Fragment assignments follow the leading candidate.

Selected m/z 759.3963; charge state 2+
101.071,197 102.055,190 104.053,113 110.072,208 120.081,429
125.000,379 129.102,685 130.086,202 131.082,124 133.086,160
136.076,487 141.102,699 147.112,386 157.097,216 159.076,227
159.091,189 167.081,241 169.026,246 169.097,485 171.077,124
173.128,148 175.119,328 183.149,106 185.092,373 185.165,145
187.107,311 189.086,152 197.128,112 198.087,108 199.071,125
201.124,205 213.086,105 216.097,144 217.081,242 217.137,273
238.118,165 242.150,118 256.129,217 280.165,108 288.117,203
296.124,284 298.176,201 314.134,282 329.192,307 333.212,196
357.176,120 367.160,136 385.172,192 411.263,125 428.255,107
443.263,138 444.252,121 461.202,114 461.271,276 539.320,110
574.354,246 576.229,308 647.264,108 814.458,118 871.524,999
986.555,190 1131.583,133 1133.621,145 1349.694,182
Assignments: 871.524 -> y8, 141.102 -> a2, 129.102 -> y1-H2O, 169.097 -> b2, 120.081 -> F immonium, 147.112 -> y1, 576.229 -> int(PSEFD), 296.124 -> int(PSE-H2O), 314.134 -> int(PSE), 461.271 -> y4, 574.354 -> y5, 256.129 -> b3, 130.086 -> y1-NH3, 298.176 -> int(PSL), 101.071 -> Q immonium, 333.212 -> y3, 385.172 -> b4, 102.055 -> E immonium, 986.555 -> y9, 1349.694 -> y12, 238.118 -> b3-H2O, 1133.621 -> y10, 443.263 -> y4-H2O, 367.160 -> b4-H2O, 411.263 -> int(PSLI), 357.176 -> a4, 461.202 -> int(PSEF), 539.320 -> int(PSLIQ), 647.264 -> b6, 280.165 -> int(PSL-H2O)
Top hit: APSEFDPSLIQSVK
Confidence: 99%
PTMs: none
Chemical formula: C68H108N16O23
Error: +0.5 ppm
Intensity explained: 55%
Specificity: one end was not made by the enzyme
Order taken from the database: A1-P2, P7-L9, S12-V13

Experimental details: The specimen is from Arabidopsis thaliana. Recorded for this sample: genotype: FER-GFP transgenic; treatment: FER-GFP pull-down. Digest: trypsin. The spectra come from Q Exactive Plus, and fragmentation was by HCD.